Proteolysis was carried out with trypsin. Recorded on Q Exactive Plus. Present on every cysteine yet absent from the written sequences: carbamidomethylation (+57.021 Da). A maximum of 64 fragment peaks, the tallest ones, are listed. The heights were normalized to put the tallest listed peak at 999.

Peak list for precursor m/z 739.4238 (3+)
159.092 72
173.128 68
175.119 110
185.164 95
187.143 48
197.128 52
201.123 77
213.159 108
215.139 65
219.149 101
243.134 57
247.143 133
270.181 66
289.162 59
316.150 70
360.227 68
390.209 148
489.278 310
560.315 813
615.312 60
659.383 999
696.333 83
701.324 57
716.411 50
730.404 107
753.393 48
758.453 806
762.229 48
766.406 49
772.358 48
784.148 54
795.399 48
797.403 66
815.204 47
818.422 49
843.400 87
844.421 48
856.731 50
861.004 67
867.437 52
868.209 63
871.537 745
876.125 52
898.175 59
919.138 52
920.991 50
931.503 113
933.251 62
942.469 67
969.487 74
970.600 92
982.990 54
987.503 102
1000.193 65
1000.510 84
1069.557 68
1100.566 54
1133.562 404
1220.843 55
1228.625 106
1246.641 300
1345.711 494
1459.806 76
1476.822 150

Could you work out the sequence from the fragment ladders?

The neutral mass of the precursor (m/z 739.4238, 3+) is 2215.250 Da.

The y series is read from the C-terminus and starts from water plus a proton (19.018):
y1 175.119: +156.101 = R
y2 289.162: +114.043 = N
y3 390.209: +101.047 = T
y4 489.278: +99.069 = V
y5 560.315: +71.037 = A
y6 659.383: +99.068 = V
y7 758.453: +99.070 = V
y8 871.537: +113.084 = L/I
y9 970.600: +99.063 = V
Last y ion to MH+: 1245.66 = an unread stretch

b ions, from the N-terminus, starting at a proton (1.007):
b2 247.143: +246.136 = a gap that fits F + V (order open)
b3 360.227: +113.084 = L/I
b 818.422: +458.195 = an unread stretch
b 931.503: +113.081 = L/I
b 1133.562: +202.059 = a gap that fits A + M, or D + S (order open)
b 1246.641: +113.079 = L/I
b 1345.711: +99.070 = V

Reading, N- to C-terminus: (246.136 Da)L(458.195 Da)L(202.059 Da)LVLVVAVTNR (unresolved stretches are given as masses). Read L as L or I.

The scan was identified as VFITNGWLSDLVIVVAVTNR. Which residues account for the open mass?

- VF: calculated 246.137, observed 246.136
- TNGW: calculated 458.191, observed 458.195
- SD: calculated 202.059, observed 202.059
Total: 2215.236 Da calculated, 2215.250 Da from the precursor.

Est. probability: 0.99
Matched peaks:
  159.092 immonium W
  173.128 internal LS-CO
  175.119 y1
  185.164 internal LV-CO
  187.143 internal IT-CO
  197.128 internal IT-H2O
  201.123 internal LS
  213.159 internal LV
  215.139 internal IT
  219.149 a2
  247.143 b2
  270.181 internal VVA
  289.162 y2
  316.150 internal LSD
  360.227 b3
  390.209 y3
  489.278 y4
  560.315 y5
  615.312 b6-NH3
  659.383 y6
  758.453 y7
  818.422 b7
  871.537 y8
  931.503 b8
  970.600 y9
  1133.562 b10
  1228.625 b11-H2O
  1246.641 b11
  1345.711 b12